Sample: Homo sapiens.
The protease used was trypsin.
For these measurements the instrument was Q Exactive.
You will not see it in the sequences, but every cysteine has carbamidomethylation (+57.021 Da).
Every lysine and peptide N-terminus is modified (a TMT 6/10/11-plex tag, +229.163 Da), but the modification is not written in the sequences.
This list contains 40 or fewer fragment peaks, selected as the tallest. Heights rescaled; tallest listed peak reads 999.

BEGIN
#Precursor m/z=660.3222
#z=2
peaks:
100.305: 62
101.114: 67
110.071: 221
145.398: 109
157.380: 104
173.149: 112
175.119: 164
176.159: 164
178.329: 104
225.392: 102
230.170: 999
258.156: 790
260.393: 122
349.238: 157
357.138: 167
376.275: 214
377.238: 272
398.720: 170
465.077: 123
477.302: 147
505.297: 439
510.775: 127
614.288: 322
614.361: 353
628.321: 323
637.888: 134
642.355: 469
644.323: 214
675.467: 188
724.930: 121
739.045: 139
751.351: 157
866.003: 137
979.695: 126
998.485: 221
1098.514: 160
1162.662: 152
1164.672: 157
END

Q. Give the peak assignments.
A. y1 +R (175.119), b1 +F (377.238), b2 +Q (505.297), b3 +H (642.355), b5(2+) +PG (398.720), b7 +SD (998.485), y2-CH4SO (258.156), y6-CH4SO (614.288), y7-CH4SO (751.351), a2 (477.302), a3 (614.361), precursor-CH4SO(2+) (628.321), internal PGSD (357.138), H immonium (110.071), intact tag (230.170)

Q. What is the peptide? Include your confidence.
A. FQHPGSDM(ox)R (99%)

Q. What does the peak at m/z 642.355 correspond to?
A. The m/z 642.355 peak is b3, meaning the first 3 residues (FQH), charge 1+.